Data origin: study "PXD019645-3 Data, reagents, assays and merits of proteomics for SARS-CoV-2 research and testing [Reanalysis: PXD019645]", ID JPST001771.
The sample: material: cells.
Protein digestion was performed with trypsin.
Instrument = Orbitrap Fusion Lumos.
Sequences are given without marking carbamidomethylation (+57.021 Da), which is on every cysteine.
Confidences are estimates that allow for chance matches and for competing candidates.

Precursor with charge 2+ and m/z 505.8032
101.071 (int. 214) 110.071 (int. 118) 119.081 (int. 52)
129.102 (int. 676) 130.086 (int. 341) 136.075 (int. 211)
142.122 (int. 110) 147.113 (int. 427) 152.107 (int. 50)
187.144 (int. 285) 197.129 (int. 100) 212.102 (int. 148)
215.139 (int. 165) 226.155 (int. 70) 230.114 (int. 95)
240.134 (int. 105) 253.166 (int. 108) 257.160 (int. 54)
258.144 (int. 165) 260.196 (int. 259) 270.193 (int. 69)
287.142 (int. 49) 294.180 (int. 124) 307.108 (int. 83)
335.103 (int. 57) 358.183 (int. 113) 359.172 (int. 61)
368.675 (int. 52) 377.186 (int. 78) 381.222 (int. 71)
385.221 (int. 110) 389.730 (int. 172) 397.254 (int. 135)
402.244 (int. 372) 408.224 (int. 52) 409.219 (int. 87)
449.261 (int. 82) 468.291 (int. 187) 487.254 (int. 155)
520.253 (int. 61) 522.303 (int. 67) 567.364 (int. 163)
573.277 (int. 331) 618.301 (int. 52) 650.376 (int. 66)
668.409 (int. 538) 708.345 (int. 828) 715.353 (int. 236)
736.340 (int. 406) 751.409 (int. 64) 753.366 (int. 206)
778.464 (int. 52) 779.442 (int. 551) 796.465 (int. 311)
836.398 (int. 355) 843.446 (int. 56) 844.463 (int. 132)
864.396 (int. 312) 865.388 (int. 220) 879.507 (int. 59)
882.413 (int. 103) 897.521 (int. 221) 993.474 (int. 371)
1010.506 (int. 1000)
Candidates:
1. LTQTVAHLK, 0.99
Mods: none | Calculated mass: 1009.5920 Da | Precursor mass error: -0.2 ppm | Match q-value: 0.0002 | Neutral mass: 1009.592 Da
Ions assigned: {"y1": 147.11, "y2": 260.20, "y3": 397.25, "y4": 468.29, "y5": 567.36, "y6": 668.41, "y7": 796.47, "y8": 897.52, "y8 2+": 449.26, "b2": 215.14, "b7": 751.41, "y1-H2O": 129.10, "y1-NH3": 130.09, "y7-H2O": 778.46, "y7-NH3": 779.44, "y7-H2O 2+": 389.73, "y8-H2O": 879.51, "b2-H2O": 197.13, "a2": 187.14, "int TVAH": 409.22, "Q immonium": 101.07, "H immonium": 110.07}